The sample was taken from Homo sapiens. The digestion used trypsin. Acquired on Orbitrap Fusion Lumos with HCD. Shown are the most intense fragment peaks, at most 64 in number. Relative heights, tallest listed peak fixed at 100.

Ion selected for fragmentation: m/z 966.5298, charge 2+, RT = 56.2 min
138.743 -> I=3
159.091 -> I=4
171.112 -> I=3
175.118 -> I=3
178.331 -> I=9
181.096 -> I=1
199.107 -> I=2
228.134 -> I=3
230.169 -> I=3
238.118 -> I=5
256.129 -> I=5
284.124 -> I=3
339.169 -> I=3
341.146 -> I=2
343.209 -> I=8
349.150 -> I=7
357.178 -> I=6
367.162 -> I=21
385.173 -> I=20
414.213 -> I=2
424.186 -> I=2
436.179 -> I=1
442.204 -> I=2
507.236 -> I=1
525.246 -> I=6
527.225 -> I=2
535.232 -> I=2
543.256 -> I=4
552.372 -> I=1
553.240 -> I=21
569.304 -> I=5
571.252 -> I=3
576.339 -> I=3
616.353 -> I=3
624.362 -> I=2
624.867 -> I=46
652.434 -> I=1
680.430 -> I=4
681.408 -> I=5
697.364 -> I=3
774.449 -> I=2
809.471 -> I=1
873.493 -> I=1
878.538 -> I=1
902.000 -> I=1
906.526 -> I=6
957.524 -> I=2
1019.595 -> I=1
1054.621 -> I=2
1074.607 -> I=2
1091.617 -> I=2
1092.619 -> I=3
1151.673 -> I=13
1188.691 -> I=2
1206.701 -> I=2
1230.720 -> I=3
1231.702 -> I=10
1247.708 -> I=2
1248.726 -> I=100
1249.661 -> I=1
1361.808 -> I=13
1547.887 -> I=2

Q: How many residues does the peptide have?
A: It contains 15 residues.

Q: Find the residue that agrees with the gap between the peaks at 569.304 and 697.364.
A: Gap: 128.060 | Match: glutamine (Q) | Residue mass: 128.059

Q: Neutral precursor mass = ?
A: Neutral mass: 1931.045 Da; formula: (m/z − 1.00728) × 2.

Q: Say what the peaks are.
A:
1248.73	y9
624.87	y9^2+
553.24	b5-H2O
367.16	b4-H2O
385.17	b4
1151.67	y8
1361.81	y10
1231.70	y9-NH3
343.21	y3
906.53	int(PPK[TMT6plex]QPE)
357.18	a4
569.30	y5
681.41	y10^2+
256.13	a3
680.43	int(PPK[TMT6plex]Q)
159.09	imm. W
543.26	a5
175.12	y1
284.12	b3
576.34	y8^2+
571.25	b5
616.35	y9-NH3^2+
1230.72	y9-H2O
230.17	intact tag
171.11	int(PT-CO)
697.36	y6
774.45	y11^2+
1547.89	y11
199.11	int(PT)
957.52	parent-H2O^2+
1054.62	y7
181.10	int(PT-H2O)
809.47	int(PK[TMT6plex]QPE)
552.37	int(PPK[TMT6plex])
873.49	y13^2+

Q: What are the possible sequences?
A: [Acetyl]-SGPTWLPPK[TMT6plex]QPEPAR
Posterior probability: 0.99
Not ruled out: none close

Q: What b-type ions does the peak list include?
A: b3, b4 and b5.

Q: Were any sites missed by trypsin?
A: 1, C-terminal to K9.

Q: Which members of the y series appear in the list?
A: y1, y3, y5, y6, y7, y8, y9, y10, y11 and y13.

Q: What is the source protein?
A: Thyroid receptor-interacting protein 6 (TRIP6, Q15654), residues 2 to 16.